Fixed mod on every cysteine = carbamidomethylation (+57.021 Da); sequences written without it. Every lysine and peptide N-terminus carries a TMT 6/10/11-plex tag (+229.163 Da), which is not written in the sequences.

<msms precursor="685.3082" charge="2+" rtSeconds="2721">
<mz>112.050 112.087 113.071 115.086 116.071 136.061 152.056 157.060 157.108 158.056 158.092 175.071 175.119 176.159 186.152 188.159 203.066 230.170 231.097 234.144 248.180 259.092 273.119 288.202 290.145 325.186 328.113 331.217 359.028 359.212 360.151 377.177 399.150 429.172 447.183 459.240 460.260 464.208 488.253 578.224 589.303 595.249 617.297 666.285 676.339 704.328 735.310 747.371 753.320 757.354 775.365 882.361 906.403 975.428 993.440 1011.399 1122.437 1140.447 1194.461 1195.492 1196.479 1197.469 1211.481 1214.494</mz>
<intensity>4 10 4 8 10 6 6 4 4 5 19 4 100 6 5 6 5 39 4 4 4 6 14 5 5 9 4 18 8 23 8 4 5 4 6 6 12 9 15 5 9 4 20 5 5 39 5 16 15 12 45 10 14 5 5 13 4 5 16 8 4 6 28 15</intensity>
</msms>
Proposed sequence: EEESAMSSDR
Reliability: 99%
Other contenders: nothing close
PTMs: only the fixed ones
Calculated mass: 1368.6030 Da
Precursor error: -0.9 ppm
Backbone bonds with an ion: 9 of 9
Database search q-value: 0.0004
From protein: Myosin phosphatase Rho-interacting protein (MPRIP, Q6WCQ1)
Protein positions: 245-254
Measured neutral mass: 1368.602 Da
Fragment ions:
- 175.119: y1
- 290.145: y2
- 377.177: y3
- 464.208: y4
- 595.249: y5
- 666.285: y6
- 753.320: y7
- 882.361: y8
- 1011.399: y9
- 359.212: b1
- 488.253: b2
- 617.297: b3
- 704.328: b4
- 775.365: b5
- 906.403: b6
- 993.440: b7
- 1195.492: b9
- 157.108: y1-H2O
- 158.092: y1-NH3
- 273.119: y2-NH3
- 360.151: y3-NH3
- 447.183: y4-NH3
- 578.224: y5-NH3
- 735.310: y7-H2O
- 757.354: b5-H2O
- 975.428: b7-H2O
- 331.217: a1
- 460.260: a2
- 589.303: a3
- 747.371: a5
- 157.060: SS-H2O internal
- 175.071: SS internal
- 203.066: SD internal
- 231.097: EE-CO internal
- 259.092: EE internal
- 112.087: imm. R-NH3
- 230.170: tag ion

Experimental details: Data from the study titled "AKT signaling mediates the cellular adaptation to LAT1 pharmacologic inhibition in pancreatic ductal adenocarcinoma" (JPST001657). The sample was prepared from Homo sapiens. The digesting enzyme was trypsin. The spectra were recorded on Q Exactive.